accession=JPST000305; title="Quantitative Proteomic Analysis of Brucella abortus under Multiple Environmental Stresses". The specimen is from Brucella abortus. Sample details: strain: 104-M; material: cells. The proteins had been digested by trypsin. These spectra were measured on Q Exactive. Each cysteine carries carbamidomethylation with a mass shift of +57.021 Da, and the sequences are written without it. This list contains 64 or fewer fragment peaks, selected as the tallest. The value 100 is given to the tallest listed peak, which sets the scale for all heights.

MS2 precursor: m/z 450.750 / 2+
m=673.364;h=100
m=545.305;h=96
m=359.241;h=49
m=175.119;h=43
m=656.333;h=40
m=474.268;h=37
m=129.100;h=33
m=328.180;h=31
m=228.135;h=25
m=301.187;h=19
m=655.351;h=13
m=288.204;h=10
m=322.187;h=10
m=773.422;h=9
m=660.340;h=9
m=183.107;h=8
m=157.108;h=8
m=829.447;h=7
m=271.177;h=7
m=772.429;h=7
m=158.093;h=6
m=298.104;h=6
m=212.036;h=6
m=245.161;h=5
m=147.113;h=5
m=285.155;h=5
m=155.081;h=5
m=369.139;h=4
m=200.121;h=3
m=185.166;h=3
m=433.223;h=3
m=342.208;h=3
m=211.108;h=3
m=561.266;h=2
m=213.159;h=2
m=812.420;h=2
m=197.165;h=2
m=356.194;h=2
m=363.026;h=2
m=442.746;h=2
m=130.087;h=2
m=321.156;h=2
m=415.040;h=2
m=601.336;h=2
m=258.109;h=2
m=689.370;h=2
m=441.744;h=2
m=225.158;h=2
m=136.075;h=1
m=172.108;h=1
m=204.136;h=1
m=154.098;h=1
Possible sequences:
1. AGVQADALR: 0.99
Formula: C37H65N13O13
Share of listed intensity explained: 76%
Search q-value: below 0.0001
Precursor neutral mass: 899.485 Da
Order taken from the database: none
Fragment assignments: y_1 (175.119) | y_2 (288.204) | y_3 (359.241) | y_4 (474.268) | y_5 (545.305) | y_6 (673.364) | y_7 (772.429) | y_8 (829.447) | b_3 (228.135) | b_4 (356.194) | y_1-H2O (157.108) | y_1-NH3 (158.093) | y_2-NH3 (271.177) | y_6-H2O (655.351) | y_6-NH3 (656.333) | y_6-H2O²⁺ (328.180) | y_8-NH3 (812.420) | precursor-H2O²⁺ (441.744) | internal ADA (258.109) | internal GVQ (285.155)